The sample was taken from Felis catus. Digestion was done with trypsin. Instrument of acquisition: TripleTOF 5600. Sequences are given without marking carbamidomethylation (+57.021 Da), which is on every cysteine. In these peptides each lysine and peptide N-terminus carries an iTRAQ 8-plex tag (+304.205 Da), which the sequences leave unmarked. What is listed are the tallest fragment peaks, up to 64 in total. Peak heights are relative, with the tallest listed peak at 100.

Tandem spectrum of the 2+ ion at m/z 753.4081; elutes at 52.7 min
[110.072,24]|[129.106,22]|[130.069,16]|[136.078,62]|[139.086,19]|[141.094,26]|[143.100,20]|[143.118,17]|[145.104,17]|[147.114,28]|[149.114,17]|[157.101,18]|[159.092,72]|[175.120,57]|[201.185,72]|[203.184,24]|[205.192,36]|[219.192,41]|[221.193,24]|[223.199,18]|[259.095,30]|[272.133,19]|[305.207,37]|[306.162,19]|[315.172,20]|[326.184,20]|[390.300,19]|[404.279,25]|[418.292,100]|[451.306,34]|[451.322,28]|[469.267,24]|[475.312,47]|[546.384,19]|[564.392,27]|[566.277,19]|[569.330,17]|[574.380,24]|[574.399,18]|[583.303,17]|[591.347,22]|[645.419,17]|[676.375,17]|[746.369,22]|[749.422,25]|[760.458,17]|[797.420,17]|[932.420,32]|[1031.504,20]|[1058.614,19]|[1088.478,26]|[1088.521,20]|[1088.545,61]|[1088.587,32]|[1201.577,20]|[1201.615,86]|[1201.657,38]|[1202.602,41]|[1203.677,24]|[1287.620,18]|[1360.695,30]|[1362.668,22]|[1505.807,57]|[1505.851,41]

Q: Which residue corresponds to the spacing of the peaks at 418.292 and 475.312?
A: The difference is 57.020, which corresponds to glycine (G), residue mass 57.021.

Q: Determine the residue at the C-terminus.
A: Arginine (R).

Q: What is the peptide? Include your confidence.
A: LGVWYNFFR (confidence 0.99)

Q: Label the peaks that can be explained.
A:
159.092  W immonium
175.120  y1
305.207  tag ion
390.300  a1
418.292  b1
475.312  b2
546.384  a3
574.380  b3
583.303  y4
760.458  b4
932.420  y6
1031.504  y7
1088.521  y8
1505.807  parent

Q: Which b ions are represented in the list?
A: b1, b2, b3 and b4.

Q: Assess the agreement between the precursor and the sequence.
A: With a calculated m/z of 753.4140, the error comes to -7.8 ppm.

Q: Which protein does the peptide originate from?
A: Peroxiredoxin-like 2A (PRXL2A, A0ABI7Z931), residues 210 to 218.